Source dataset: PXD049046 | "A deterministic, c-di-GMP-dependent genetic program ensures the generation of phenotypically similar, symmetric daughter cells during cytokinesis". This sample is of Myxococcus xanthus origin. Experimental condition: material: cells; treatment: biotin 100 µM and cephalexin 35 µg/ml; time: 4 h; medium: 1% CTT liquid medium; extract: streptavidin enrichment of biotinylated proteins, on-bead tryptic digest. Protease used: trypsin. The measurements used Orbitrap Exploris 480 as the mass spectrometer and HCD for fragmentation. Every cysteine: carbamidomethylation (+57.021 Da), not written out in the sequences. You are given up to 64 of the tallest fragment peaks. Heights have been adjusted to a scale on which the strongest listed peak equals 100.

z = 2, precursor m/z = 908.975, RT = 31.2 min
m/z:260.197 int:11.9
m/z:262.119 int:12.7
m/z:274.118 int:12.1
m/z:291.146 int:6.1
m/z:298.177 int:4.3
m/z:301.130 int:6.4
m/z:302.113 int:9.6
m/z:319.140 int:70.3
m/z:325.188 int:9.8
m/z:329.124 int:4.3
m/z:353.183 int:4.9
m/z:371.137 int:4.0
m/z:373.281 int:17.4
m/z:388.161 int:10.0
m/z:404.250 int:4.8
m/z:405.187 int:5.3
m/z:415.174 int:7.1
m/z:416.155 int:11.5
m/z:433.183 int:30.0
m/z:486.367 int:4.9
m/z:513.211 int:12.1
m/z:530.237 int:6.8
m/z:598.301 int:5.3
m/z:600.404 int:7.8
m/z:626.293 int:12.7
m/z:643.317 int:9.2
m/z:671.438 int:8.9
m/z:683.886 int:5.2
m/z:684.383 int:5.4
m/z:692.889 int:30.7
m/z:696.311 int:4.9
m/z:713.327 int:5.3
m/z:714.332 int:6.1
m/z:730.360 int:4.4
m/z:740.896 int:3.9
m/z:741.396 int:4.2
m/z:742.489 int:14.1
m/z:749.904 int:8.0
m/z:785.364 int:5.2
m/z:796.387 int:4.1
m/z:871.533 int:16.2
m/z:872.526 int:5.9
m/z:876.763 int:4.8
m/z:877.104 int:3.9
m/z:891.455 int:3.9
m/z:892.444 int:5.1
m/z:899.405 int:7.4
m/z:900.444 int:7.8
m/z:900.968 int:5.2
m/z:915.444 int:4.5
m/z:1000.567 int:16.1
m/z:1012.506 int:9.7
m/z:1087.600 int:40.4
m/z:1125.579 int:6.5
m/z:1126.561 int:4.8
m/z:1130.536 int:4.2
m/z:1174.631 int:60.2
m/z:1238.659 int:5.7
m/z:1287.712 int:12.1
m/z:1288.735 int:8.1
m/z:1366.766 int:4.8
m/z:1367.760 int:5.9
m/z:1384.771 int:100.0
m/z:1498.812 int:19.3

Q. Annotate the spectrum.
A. [(260.197, "y(2)+ +IK"), (373.281, "y(3)+ +L"), (486.367, "y(4)+ +I"), (600.404, "y(5)+ +N"), (671.438, "y(6)+ +A"), (742.489, "y(7)+ +A"), (871.533, "y(8)+ +E"), (1000.567, "y(9)+ +E"), (1087.600, "y(10)+ +S"), (1174.631, "y(11)+ +S"), (1287.712, "y(12)+ +L"), (1384.771, "y(13)+ +P"), (692.889, "y(13)++"), (1498.812, "y(14)+ +N"), (749.904, "y(14)++"), (319.140, "b(3)+ +NGF"), (433.183, "b(4)+ +N"), (530.237, "b(5)+ +P"), (643.317, "b(6)+ +L"), (730.360, "b(7)+ +S"), (1366.766, "y(13)-H2O+"), (683.886, "y(13)-H2O++"), (684.383, "y(13)-NH3++"), (740.896, "y(14)-H2O++"), (741.396, "y(14)-NH3++"), (301.130, "b(3)-H2O+"), (302.113, "b(3)-NH3+"), (415.174, "b(4)-H2O+"), (416.155, "b(4)-NH3+"), (513.211, "b(5)-NH3+"), (626.293, "b(6)-NH3+"), (713.327, "b(7)-NH3+"), (291.146, "a(3)+"), (405.187, "a(4)+"), (262.119, "internal-FN"), (298.177, "internal-PLS"), (325.188, "internal-NPL"), (1367.760, "y(13)-H2O+ M+1")]

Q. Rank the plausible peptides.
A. NGFNPLSSEEAANILIK (confident)

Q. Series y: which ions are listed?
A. y2, y3, y4, y5, y6, y7, y8, y9, y10, y11, y12, y13 and y14.

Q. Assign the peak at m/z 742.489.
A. The m/z 742.489 peak is y(7)+, meaning the last 7 residues (AANILIK), charge 1+.